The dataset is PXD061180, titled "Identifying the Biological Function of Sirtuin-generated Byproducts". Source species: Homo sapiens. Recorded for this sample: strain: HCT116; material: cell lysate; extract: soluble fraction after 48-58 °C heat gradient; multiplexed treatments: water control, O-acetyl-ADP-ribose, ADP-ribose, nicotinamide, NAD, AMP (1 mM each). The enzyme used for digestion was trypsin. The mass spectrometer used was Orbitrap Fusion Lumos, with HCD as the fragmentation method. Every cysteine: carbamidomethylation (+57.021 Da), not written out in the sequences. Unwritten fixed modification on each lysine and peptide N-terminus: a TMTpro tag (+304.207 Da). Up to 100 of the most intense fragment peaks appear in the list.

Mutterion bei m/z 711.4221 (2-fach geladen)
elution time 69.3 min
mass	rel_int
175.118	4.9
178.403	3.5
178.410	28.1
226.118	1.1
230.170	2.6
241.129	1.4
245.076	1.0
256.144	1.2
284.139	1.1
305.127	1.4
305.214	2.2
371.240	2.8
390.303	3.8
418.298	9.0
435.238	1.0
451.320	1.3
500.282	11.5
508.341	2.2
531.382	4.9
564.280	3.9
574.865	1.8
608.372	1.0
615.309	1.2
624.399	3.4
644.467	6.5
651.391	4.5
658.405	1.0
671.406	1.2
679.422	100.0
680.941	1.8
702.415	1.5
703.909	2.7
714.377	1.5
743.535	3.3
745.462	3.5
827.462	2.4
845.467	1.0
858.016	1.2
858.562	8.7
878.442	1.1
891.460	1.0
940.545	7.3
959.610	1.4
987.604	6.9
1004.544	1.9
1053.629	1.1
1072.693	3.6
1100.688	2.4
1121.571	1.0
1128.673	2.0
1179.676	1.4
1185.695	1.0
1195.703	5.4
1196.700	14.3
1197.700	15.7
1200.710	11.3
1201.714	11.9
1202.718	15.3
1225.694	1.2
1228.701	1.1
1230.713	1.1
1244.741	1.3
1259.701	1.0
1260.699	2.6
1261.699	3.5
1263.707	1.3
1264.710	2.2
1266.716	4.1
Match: ILLVDEIM[+15.9949]R [confident]
Calculated monoisotopic mass: 1420.8284 Da
Explained intensity: 54%
Bond coverage: 8 of 8
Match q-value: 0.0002
Measured neutral mass: 1420.830 Da
Termini: one end was not made by the enzyme
Stretches of unproven order: none
Peak annotations:
175.118: y1
305.127: y2-NH3
305.214: intact tag
371.240: y3-CH4SO
390.303: a1
418.298: b1
435.238: y3
500.282: y4-CH4SO
531.382: b2
564.280: y4
615.309: y5-CH4SO
644.467: b3
679.422: p-CH4SO++
702.415: p-H2O++
714.377: y6-CH4SO
743.535: b4
827.462: y7-CH4SO
858.562: b5
891.460: y7
940.545: y8-CH4SO
959.610: a6
987.604: b6
1004.544: y8
1072.693: a7
1100.688: b7